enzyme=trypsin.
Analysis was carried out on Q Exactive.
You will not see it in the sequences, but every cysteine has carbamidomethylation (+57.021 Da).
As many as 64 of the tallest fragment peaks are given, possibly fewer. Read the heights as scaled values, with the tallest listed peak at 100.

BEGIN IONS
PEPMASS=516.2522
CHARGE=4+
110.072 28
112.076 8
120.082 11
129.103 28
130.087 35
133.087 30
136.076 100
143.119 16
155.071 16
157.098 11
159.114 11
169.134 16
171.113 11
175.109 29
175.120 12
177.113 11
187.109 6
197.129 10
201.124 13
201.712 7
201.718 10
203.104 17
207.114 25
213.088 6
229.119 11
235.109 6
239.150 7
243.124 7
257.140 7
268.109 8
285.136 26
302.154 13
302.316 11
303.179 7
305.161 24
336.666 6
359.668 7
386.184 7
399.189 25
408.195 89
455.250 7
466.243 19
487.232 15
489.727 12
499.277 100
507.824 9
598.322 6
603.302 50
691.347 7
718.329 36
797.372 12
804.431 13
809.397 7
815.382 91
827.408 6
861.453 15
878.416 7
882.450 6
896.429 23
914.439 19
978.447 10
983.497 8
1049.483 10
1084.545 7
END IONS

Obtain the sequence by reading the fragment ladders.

The precursor has m/z 516.2522 and charge 4+, which gives a neutral mass of 2060.980 Da.

y ions in order from the C-terminus, measured from water plus a proton (19.018):
y1 175.120: +156.102 = R
y2 303.179: +128.059 = Q
y3 466.243: +163.064 = Y
y4 603.302: +137.059 = H
y5 718.329: +115.027 = a mass that would fit D
y6 815.382: +97.053 = P
y7 978.447: +163.065 = Y
y8 1049.483: +71.036 = A
Beyond the last y ion, up to the whole peptide (MH+): 1012.50 = residues not identified by this step

b series, reading in from the N-terminus, initial value a proton (1.007):
b2 203.104: +202.097 = possibly A + M, or T + T
b4 487.232: +284.128 = possibly F + H
b? 827.408: +340.176 = residues not identified by this step
b? 914.439: +87.031 = S
b? 1084.545: +170.106 = possibly A + V, or G + L/I

Between the cleavages of b 914.439 and y 1049.483, by the precursor mass: 99.07 = V

Combined: {202.097}{284.128}{340.176}SVAYP{115.027}HYQR. These steps give only the mass of each gap.

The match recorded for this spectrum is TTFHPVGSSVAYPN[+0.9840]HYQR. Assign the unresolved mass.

- TT: calculated 202.095, observed 202.097
- FH: calculated 284.127, observed 284.128
- PVGS: calculated 340.175, observed 340.176
- N[+0.9840]: calculated 115.027, observed 115.027
The peptide's calculated mass is 2060.970 Da.

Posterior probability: 0.99
Fragment assignments: y1 (175.120), y2 (303.179), y3 (466.243), y4 (603.302), y4 2+ (302.154), y5 (718.329), y5 2+ (359.668), y6 (815.382), y6 2+ (408.195), y7 (978.447), y7 2+ (489.727), y8 (1049.483), b2 (203.104), b4 (487.232), b8 (827.408), b9 (914.439), b11 (1084.545), b8-H2O (809.397), b9-H2O (896.429), a2 (175.109), int(VG-CO) (129.103), int(VA-CO) (143.119), int(VG) (157.098), int(SV-CO) (159.114), int(PV-CO) (169.134), int(VA) (171.113), int(SV) (187.109), int(PV) (197.129), int(AY-CO) (207.114), int(PN[+0.9840]) (213.088), int(AY) (235.109), int(FH-CO) (257.140), int(FH) (285.136), int(TFH) (386.184), H immonium (110.072), F immonium (120.082), Y immonium (136.076)